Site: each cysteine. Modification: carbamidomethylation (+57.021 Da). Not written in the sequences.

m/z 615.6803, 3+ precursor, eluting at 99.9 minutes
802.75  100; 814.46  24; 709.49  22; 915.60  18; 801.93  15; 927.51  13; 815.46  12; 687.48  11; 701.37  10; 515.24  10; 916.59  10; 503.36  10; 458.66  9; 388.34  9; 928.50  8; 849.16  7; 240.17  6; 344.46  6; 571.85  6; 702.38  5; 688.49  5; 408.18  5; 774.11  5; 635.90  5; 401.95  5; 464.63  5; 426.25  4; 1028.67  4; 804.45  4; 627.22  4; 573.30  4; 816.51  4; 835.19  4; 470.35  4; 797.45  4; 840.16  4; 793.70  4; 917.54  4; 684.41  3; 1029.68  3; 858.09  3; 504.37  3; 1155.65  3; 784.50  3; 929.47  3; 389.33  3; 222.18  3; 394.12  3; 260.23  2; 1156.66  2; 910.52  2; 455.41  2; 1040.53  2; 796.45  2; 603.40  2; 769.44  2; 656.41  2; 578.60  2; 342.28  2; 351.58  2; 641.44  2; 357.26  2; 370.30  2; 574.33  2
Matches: {"YSIHTTVINNISLITR": "55%", "DVKTNMNLIEIKNALK isolated at M+1": "5%"}
Neutral mass: 1844.019 Da
Matched peaks (first sequence):
- 571.85: y10^2+
- 802.75: b7
- 915.60: b8
- 458.66: b8^2+
- 515.24: b9^2+
- 684.41: y6-H2O
- 784.50: b7-H2O
- 916.59: b8 iso1

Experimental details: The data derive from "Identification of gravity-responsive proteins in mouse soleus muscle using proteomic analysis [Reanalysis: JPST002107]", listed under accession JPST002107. Sample organism: Mus musculus. Protein cleavage by trypsin. Instrument used: LTQ Orbitrap Elite. Fragmentation used: CID. The fragment scans are low resolution (about ±0.5 m/z).